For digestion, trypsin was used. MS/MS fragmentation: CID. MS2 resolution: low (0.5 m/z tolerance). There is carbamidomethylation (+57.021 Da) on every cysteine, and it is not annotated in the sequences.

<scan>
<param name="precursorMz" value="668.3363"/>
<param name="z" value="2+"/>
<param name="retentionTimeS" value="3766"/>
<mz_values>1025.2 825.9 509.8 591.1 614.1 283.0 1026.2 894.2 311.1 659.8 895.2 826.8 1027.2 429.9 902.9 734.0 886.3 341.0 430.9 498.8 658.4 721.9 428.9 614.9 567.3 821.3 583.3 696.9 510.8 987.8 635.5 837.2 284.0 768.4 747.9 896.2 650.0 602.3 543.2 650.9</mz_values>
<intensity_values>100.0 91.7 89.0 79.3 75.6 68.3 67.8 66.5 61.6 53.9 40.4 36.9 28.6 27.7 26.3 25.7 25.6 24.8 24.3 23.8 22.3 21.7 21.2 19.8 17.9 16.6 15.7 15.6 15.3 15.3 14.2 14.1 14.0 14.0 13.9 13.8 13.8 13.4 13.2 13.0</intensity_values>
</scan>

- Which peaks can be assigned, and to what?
  y9 1025.2; b5 614.1; a2 283.0; y9 13C 1026.2; y8 894.2; b2 311.1; y8 13C 895.2; y3-H2O 341.0; b4 498.8; b5 13C 614.9; y7 837.2

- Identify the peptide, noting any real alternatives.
  FYMGDSYIVLK - 0.99

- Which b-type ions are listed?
  b2, b4 and b5.

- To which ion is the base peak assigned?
  What appears at m/z 1025.2 is y9, namely the last 9 residues (MGDSYIVLK), charge 1+.

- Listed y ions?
  y7, y8 and y9.